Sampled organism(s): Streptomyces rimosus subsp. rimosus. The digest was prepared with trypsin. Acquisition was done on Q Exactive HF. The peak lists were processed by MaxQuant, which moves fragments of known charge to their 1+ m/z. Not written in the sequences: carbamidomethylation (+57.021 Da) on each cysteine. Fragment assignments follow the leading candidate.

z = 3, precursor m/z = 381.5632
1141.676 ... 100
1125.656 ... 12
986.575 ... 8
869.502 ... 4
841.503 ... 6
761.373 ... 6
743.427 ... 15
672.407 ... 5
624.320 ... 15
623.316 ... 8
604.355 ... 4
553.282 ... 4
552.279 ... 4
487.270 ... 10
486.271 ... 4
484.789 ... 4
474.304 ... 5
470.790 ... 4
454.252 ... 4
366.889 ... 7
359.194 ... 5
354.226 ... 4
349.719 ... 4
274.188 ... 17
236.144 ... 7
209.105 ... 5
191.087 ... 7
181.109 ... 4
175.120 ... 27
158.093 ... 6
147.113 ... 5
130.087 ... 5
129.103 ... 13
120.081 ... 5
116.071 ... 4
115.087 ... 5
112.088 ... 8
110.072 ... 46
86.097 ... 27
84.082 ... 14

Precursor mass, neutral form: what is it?
Subtract 1.00728 from the m/z and multiply the result by 3: 1141.668 Da.

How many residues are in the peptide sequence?
Peptide length = 10 residues.

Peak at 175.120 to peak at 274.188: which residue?
A gap of 99.068 fits valine (V), residue mass 99.068.

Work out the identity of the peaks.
{"175.12": "y1 +R", "274.19": "y2 +V", "474.30": "y4 +TV", "672.41": "y6 +PT", "986.58": "y9 +TGR", "158.09": "b3^2 +RTG", "236.14": "b4^2 +R", "869.50": "b8", "484.79": "b9^2 +V", "454.25": "b4-NH3", "841.50": "a8", "112.09": "immonium R-NH3"}

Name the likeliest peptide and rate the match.
  RTGRPTTVVR, firm

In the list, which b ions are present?
b3, b4, b8 and b9.

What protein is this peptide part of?
Ski2-like helicase (SRIMR7_04570, A0ABY3YTS5), residues 190 to 199.

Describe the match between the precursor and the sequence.
Expected m/z 381.5633; deviation -0.2 ppm.